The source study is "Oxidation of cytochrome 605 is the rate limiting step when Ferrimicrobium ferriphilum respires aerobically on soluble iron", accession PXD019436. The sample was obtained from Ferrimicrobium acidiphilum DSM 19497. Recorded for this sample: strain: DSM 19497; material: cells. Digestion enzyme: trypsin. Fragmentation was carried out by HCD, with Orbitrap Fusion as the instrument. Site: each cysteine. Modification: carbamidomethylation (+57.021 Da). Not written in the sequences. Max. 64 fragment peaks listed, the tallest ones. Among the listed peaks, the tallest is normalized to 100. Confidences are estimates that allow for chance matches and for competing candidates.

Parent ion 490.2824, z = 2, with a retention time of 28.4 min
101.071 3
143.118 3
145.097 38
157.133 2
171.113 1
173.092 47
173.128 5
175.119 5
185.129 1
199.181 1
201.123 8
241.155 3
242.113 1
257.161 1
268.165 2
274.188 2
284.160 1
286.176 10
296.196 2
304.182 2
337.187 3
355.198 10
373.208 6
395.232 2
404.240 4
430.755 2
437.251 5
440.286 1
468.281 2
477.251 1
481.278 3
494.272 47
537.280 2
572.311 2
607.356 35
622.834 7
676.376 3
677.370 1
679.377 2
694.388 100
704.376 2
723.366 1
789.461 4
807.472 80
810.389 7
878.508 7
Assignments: 175.119: y(1) +R | 274.188: y(2) +V | 437.251: y(3) +Y | 494.272: y(4) +G | 607.356: y(5) +L | 304.182: y(5) 2+ | 694.388: y(6) +S | 807.472: y(7) +L | 404.240: y(7) 2+ | 878.508: y(8) +A | 173.092: b(2) +TA | 286.176: b(3) +L | 373.208: b(4) +S | 257.161: y(2)-NH3 | 676.376: y(6)-H2O | 789.461: y(7)-H2O | 395.232: y(7)-H2O 2+ | 430.755: y(8)-H2O 2+ | 268.165: b(3)-H2O | 355.198: b(4)-H2O | 468.281: b(5)-H2O | 145.097: a(2) | 481.278: precursor-H2O 2+ | 143.118: LG-CO internal | 157.133: AL-CO internal | 171.113: LG internal | 173.128: LS-CO internal | 185.129: AL internal | 201.123: LS internal
Assignment: TALSLGYVR
Estimated probability: 99%
Close rivals: none close
Molecular formula: C44H74N12O13; Precursor error: +0.4 ppm; Share of listed intensity explained: 91%; Backbone bonds with an ion: 8 of 8; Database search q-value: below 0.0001; Taxon: Ferrimicrobium acidiphilum; Order not fixed by the main ion series: none